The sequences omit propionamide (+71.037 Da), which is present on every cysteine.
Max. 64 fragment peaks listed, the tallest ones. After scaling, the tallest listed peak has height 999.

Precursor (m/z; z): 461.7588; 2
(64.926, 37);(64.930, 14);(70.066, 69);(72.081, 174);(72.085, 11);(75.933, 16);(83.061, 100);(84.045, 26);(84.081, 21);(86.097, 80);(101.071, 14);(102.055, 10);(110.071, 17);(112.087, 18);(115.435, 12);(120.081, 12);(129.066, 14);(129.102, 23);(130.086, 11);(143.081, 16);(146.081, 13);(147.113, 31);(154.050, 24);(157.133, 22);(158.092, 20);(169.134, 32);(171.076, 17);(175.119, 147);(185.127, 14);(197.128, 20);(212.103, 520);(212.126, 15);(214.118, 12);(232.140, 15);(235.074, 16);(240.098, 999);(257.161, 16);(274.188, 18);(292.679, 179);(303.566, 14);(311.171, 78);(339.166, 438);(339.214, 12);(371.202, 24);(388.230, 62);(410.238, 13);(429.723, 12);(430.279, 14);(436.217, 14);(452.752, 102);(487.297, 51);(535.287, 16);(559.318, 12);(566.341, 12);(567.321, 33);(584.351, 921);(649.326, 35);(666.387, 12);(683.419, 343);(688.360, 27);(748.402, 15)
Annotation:
ion	m/z
immonium P	70.07
immonium V	72.08
immonium Q-NH3	84.05
a1	101.07
immonium R-NH3	112.09
y1-NH3	158.09
int VP-CO	169.13
y1	175.12
int VP	197.13
a2	212.10
int VN	214.12
b2	240.10
y2-NH3	257.16
y2	274.19
y5++	292.68
a3	311.17
b3	339.17
y3-NH3	371.20
y3	388.23
int VPVN	410.24
b4	436.22
p-H2O++	452.75
y4	487.30
b5	535.29
y5-NH3	567.32
y5	584.35
b6	649.33
y6-NH3	666.39
y6	683.42
b7	748.40
Likeliest peptide: QE[Dehydrated]VPVNVR
How sure: 90%
Modified residues: dehydration on E2
Molecular formula: C40H67N13O12
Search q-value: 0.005
Organism: Bos taurus
Observed mass: 921.503 Da
Residues the ladder does not order: Q1-E2

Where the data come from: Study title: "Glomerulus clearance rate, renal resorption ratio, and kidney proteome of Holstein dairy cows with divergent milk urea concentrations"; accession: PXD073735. Sampled organism(s): Bos taurus. The sample: strain: German Holstein; material: kidney cortex and medulla; medium: total mixed ration, 15% crude protein. Digestion protease: trypsin. Analysis was carried out on Q Exactive HF.